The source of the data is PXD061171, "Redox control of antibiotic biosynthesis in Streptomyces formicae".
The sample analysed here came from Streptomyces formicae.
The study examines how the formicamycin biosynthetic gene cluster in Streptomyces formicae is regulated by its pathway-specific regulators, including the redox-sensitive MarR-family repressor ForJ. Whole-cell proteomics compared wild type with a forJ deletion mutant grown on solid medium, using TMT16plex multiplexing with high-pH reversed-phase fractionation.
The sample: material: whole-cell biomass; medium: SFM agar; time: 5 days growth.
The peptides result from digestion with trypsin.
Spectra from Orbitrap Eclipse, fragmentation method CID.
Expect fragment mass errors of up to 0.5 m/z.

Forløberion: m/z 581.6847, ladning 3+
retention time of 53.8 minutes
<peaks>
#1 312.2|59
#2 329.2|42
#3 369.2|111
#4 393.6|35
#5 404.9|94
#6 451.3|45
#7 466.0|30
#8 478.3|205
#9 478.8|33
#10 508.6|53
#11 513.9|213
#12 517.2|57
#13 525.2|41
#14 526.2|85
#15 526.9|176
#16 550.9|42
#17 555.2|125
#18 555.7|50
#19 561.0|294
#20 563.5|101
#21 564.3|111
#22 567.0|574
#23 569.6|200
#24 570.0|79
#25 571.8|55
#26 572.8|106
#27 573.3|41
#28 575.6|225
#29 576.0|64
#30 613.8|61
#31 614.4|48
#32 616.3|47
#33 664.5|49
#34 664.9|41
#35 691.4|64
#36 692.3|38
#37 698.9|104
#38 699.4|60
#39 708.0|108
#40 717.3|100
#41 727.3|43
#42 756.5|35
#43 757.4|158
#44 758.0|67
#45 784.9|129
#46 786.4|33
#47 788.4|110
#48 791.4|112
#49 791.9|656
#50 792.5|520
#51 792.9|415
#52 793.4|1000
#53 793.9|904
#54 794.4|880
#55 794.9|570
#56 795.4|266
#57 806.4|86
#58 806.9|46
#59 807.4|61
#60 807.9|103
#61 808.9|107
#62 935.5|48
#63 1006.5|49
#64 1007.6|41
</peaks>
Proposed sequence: (tmtpro)-K(tmtpro)AFATVTSPGR, probability 99%
Modified residues: a TMTpro tag on the N-terminus and a TMTpro tag on K1
Monoisotopic mass: 1742.0336 Da
Precursor error: -0.8 ppm
Intensity explained: 16%
Cleavages seen: 10 of 10
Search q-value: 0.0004
Protein match: Dihydrofolate synthase/folylpolyglutamate synthase (KY5_2728c, A0A291Q898)
Species: Streptomyces formicae
Order not shown by the fragments: none
Identified fragments:
<peaks>
#1 312.2|59 (y3-17)
#2 329.2|42 (y3)
#3 369.2|111 (b1^2+)
#4 393.6|35 (unknown)
#5 404.9|94 (b2^2+)
#6 451.3|45 (unknown)
#7 466.0|30 (unknown)
#8 478.3|205 (b3^2+)
#9 478.8|33 (unknown)
#10 508.6|53 (unknown)
#11 513.9|213 (b4^2+)
#12 517.2|57 (y5)
#13 525.2|41 (unknown)
#14 526.2|85 (unknown)
#15 526.9|176 (unknown)
#16 550.9|42 (unknown)
#17 555.2|125 (unknown)
#18 555.7|50 (unknown)
#19 561.0|294 (unknown)
#20 563.5|101 (unknown)
#21 564.3|111 (b5^2+)
#22 567.0|574 (unknown)
#23 569.6|200 (unknown)
#24 570.0|79 (unknown)
#25 571.8|55 (unknown)
#26 572.8|106 (unknown)
#27 573.3|41 (unknown)
#28 575.6|225 (unknown)
#29 576.0|64 (unknown)
#30 613.8|61 (unknown)
#31 614.4|48 (unknown)
#32 616.3|47 (y6)
#33 664.5|49 (b7^2+)
#34 664.9|41 (unknown)
#35 691.4|64 (unknown)
#36 692.3|38 (unknown)
#37 698.9|104 (b8-18^2+)
#38 699.4|60 (unknown)
#39 708.0|108 (b8^2+)
#40 717.3|100 (y7)
#41 727.3|43 (unknown)
#42 756.5|35 (b9^2+)
#43 757.4|158 (unknown)
#44 758.0|67 (unknown)
#45 784.9|129 (b10^2+)
#46 786.4|33 (unknown)
#47 788.4|110 (y8)
#48 791.4|112 (unknown)
#49 791.9|656 (unknown)
#50 792.5|520 (unknown)
#51 792.9|415 (unknown)
#52 793.4|1000 (unknown)
#53 793.9|904 (unknown)
#54 794.4|880 (unknown)
#55 794.9|570 (unknown)
#56 795.4|266 (unknown)
#57 806.4|86 (unknown)
#58 806.9|46 (unknown)
#59 807.4|61 (unknown)
#60 807.9|103 (unknown)
#61 808.9|107 (unknown)
#62 935.5|48 (y9)
#63 1006.5|49 (y10)
#64 1007.6|41 (unknown)
</peaks>